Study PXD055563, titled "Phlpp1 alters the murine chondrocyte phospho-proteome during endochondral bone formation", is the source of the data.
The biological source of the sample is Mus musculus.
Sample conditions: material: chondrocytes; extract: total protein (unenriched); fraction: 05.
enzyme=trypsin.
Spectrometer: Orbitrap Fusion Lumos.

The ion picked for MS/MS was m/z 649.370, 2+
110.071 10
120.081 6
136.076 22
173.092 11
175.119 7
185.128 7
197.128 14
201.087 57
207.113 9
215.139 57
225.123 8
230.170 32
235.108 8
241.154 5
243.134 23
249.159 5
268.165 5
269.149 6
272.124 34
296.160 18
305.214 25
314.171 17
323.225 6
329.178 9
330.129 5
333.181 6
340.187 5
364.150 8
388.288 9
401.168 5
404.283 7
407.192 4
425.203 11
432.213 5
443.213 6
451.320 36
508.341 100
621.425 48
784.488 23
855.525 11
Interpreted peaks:
| m/z | ion |
|---|---|
| 451.320 | y1 +K[TMTpro] |
| 508.341 | y2 +G |
| 621.425 | y3 +L |
| 784.488 | y4 +Y |
| 855.525 | y5 +A |
| 243.134 | b2 +EI |
| 314.171 | b3 +A |
| 443.213 | b4 +E |
| 225.123 | b2-H2O |
| 296.160 | b3-H2O |
| 425.203 | b4-H2O |
| 215.139 | a2 |
| 173.092 | int AE-CO |
| 185.128 | int IA |
| 201.087 | int AE |
| 207.113 | int AY-CO |
| 235.108 | int AY |
| 272.124 | int AEA |
| 364.150 | int EAY |
| 136.076 | Y immonium |
| 305.214 | intact tag |
Interpretation: EIAEAYLGK[TMTpro]
Reliability: confident, 99%
Modified residues: a TMTpro tag on K9
Elemental formula: C53[13C]7H97N11[15N]2O18
Calculated mass: 1296.7250 Da
Cleavages seen: 7 of 8
Organism: Mus musculus
Precursor neutral mass: 1296.725 Da